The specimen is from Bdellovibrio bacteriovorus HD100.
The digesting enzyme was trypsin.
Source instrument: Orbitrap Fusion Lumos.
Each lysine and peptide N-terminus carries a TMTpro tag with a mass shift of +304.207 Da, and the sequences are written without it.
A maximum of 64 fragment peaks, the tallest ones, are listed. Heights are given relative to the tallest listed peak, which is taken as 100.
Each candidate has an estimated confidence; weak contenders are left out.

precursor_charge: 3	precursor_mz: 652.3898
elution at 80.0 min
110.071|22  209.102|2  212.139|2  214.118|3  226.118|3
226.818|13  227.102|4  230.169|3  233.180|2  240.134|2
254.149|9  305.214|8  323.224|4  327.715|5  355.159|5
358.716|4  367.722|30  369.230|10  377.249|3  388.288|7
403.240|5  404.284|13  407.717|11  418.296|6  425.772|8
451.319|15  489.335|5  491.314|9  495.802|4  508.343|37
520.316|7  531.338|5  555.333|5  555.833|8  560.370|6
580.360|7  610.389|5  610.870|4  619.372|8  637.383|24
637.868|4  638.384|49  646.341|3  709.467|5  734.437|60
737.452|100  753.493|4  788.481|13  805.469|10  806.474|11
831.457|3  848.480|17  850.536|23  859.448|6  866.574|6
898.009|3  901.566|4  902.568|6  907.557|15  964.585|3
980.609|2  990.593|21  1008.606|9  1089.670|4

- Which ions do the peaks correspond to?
  451.319 -> y1, 508.343 -> y2, 637.383 -> y3, 734.437 -> y4, 367.722 -> y4²⁺, 848.480 -> y5, 404.284 -> b1, 491.314 -> b2, 638.384 -> b3, 737.452 -> b4, 850.536 -> b5, 907.557 -> b6, 1008.606 -> b7, 619.372 -> y3-H2O, 358.716 -> y4-H2O²⁺, 831.457 -> y5-NH3, 990.593 -> b7-H2O, 1089.670 -> b8-H2O, 610.389 -> a3, 980.609 -> a7, 214.118 -> int. VN, 227.102 -> int. PE, 305.214 -> cleaved tag

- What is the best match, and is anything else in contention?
  VSFVIGTVNPEGK
Confidence: fairly confident
Another precursor seems to contribute: LAALDLHAYWMAHPQEK [z=4] - 489.335 -> b2, 560.370 -> b3, 580.360 -> y2, 788.481 -> b5, 805.469 -> y4, 901.566 -> b6